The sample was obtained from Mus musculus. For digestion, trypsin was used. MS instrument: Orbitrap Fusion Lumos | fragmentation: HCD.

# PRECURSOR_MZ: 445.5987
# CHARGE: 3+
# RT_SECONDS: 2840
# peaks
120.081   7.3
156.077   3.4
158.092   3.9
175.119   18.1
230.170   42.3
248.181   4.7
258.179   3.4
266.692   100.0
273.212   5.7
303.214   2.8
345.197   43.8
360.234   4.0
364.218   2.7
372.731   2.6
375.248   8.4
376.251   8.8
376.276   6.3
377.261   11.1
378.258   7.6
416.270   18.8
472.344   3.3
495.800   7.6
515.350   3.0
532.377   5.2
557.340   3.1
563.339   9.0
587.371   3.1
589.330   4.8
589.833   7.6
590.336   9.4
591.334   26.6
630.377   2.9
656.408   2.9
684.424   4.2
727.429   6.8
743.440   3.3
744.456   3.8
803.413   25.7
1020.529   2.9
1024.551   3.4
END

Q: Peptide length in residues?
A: A total of 7 residues.

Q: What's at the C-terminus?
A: Residue: arginine (R).

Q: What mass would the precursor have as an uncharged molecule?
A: Result 1333.774 Da; calc: (m/z − 1.00728) × 3.

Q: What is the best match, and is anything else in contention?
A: [TMT6plex]-DVFPDK[TMT6plex]R, 98%

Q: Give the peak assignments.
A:
y2^2	266.692
b1	345.197
whole tag	230.170
b3	591.334
b5	803.413
a2	416.270
y1	175.119
a3	563.339
y6^2	495.800
immonium F	120.081
y4-NH3	727.429
y2	532.377
y1-NH3	158.092
y4	744.456
y2-NH3^2	258.179
y2-NH3	515.350
y3-NH3	630.377
y4-NH3^2	364.218
y4^2	372.731

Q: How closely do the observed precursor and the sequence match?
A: Calculated m/z: 445.5993; error: -1.3 ppm.